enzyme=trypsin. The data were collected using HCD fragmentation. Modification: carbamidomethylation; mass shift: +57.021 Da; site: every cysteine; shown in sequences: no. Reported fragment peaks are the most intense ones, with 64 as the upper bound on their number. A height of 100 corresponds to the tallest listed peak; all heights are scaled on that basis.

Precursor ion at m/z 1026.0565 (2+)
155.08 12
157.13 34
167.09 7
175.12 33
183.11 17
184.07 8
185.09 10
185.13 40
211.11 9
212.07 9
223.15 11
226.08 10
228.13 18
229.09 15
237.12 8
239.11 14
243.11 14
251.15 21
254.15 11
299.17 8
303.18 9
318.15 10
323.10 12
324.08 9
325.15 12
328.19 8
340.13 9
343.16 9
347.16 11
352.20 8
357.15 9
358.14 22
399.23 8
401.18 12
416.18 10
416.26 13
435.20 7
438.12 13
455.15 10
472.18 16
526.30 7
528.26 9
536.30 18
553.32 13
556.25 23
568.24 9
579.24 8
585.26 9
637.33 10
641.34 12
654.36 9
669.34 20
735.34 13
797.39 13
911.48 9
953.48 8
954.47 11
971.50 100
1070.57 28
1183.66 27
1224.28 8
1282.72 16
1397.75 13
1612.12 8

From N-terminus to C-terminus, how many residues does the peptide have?
The peptide is 18 residues long.

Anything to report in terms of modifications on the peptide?
The answer is no.

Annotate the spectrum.
internal PG (155.08), a2 (157.13), y1 (175.12), b2 (185.13), internal HL-CO (223.15), internal LN (228.13), internal NN (229.09), internal TH (239.11), internal NQ (243.11), internal HL (251.15), internal VPG (254.15), internal ALN (299.17), y2 (303.18), internal PGY (318.15), internal DVI (328.19), internal QDV (343.16), internal THL (352.20), internal NNQ (357.15), internal NQD (358.14), y3-NH3 (399.23), y3 (416.26), internal NNQD (472.18), b5 (526.30), y4-NH3 (536.30), y4 (553.32), internal PGYTH (556.25), b6-NH3 (637.33), b6 (654.36), internal PGYTHL (669.34), y8-H2O (953.48), y8-NH3 (954.47), y8 (971.50), y9 (1070.57), y10 (1183.66), y11 (1282.72), b13 (1397.75)

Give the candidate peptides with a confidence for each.
LALNNQDVIVPGYTHLQR [99%]

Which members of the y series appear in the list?
y1, y2, y3, y4, y8, y9, y10 and y11.

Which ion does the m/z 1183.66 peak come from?
The ion y10 accounts for m/z 1183.66: the last 10 residues (IVPGYTHLQR), charge 1+.

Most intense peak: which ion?
The peak at m/z 971.50 belongs to y8, i.e. the last 8 residues (PGYTHLQR), charge 1+.

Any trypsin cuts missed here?
No.